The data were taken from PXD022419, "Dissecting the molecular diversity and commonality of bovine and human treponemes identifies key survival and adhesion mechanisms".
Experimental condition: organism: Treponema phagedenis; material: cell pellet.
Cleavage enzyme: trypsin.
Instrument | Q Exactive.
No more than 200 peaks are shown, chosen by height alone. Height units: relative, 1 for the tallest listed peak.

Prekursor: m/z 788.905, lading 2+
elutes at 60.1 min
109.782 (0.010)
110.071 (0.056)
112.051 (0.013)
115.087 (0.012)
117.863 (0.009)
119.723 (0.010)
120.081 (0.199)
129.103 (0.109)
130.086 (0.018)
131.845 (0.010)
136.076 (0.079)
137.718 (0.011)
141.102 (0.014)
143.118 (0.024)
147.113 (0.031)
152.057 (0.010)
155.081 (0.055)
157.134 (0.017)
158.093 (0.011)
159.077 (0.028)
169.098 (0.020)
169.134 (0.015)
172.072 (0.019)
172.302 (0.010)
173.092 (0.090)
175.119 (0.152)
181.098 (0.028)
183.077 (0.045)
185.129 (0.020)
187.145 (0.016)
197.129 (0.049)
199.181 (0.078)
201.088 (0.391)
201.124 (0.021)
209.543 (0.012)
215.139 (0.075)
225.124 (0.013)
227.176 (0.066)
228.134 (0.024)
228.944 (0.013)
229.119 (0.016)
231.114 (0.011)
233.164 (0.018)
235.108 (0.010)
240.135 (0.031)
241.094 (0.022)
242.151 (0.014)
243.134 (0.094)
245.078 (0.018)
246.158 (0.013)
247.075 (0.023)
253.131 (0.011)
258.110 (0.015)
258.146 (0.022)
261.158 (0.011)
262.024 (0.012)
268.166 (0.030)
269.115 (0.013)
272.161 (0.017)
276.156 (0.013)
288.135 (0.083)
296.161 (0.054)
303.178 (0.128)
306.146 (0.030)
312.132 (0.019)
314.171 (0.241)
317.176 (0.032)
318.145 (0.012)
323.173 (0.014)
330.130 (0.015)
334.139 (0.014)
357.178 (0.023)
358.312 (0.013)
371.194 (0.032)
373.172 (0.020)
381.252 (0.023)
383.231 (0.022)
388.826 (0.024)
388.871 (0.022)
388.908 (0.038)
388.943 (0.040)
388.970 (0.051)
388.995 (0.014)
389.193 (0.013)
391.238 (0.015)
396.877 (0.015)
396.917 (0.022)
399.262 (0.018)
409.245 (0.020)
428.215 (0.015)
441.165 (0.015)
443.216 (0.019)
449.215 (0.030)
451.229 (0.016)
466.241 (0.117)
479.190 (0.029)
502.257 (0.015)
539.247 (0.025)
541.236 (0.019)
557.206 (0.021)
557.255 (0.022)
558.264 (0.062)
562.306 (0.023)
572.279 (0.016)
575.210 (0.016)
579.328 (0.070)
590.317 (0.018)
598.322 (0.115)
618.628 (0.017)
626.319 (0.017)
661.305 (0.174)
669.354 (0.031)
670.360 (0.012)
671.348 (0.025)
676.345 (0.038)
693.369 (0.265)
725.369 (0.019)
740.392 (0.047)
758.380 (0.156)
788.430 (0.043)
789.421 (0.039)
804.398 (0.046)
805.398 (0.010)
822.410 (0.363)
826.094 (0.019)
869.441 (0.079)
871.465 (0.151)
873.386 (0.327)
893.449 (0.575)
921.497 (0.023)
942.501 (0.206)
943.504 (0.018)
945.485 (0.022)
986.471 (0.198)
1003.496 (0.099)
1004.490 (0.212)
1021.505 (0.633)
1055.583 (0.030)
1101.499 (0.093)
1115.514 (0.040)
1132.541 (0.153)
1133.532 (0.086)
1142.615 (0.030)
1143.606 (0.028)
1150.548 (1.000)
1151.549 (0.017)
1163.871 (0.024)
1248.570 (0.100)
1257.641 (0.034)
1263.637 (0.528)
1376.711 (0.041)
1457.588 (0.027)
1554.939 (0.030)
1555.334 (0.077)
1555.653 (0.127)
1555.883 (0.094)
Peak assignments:
Imm-Y	136.076
int(AL-CO)	157.134
y1-NH3	158.093
a2	173.092
y1	175.119
b2-H2O	183.077
int(AL)	185.129
int(LL-CO)	199.181
b2	201.088
int(LE-CO)	215.139
int(LE-H2O)	225.124
int(LL)	227.176
int(NL)	228.134
int(LE)	243.134
y2	246.158
int(EQ)	258.110
b3-H2O	296.161
y3	303.178
b3	314.171
int(ENL)	357.178
int(LEQ)	371.194
b4-H2O	409.245
int(AENL)	428.215
y4-NH3	449.215
y4	466.241
y9-H2O++	502.257
y5-NH3	562.306
y5	579.328
y6-NH3	676.345
y6	693.369
y7-H2O	804.398
y7-H2O M+1	805.398
y7	822.410
y8	893.449
y9-H2O	1003.496
y9-NH3	1004.490
y9	1021.505
y10-H2O	1132.541
y10	1150.548
y10 M+1	1151.549
y11	1263.637
y12	1376.711
Best match: EALLEQAENLYGAR
Estimated confidence: 99%
Molecular formula: C68H109N19O24 | Monoisotopic mass: 1575.7893 Da | Bond coverage: 12 of 13 | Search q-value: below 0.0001
Apparently also in the isolation window: NGSAFDIPDAWNDR, charge 2, m/z 789.35; its peaks: b2 172.072, y5 661.305, y7 873.386, y8 986.471, y9 1101.499, y10 1248.570